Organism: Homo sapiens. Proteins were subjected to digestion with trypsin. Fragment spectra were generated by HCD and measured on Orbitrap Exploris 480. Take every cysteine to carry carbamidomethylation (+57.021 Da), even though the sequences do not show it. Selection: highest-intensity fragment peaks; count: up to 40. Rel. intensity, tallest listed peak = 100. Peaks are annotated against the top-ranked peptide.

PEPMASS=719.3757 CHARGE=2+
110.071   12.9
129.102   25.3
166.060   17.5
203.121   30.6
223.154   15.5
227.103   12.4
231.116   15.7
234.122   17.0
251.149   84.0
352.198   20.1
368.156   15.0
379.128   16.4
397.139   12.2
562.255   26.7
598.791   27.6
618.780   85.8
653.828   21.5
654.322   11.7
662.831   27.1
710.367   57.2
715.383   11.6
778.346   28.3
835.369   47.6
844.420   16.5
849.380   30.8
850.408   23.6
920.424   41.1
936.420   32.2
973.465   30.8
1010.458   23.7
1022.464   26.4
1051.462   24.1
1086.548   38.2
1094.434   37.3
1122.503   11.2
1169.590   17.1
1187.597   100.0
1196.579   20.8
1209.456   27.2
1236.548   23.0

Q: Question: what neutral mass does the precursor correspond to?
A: The calculation (m/z − 1.00728) × 2 returns 1436.737 Da.

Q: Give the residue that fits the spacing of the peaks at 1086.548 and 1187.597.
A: gap=101.049; residue=threonine (T); residue mass=101.048

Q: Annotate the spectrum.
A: immonium H at 110.071; a2 at 223.154; b2 at 251.149; b3 at 352.198; y11-H2O++ at 653.828; y11-NH3++ at 654.322; y11++ at 662.831; precursor-H2O++ at 710.367; y6 at 715.383; y7 at 844.420; y8 at 973.465; y9 at 1086.548; y10-H2O at 1169.590; y10 at 1187.597

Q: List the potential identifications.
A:
- LHTLEEVNNNVR, probability 0.99
Further peaks fit a co-eluting peptide: EGGAAMAAGESMAQR (2+, m/z 718.81): y7 at 778.346; y8 at 849.380; y9 at 920.424; y10 at 1051.462; y11 at 1122.503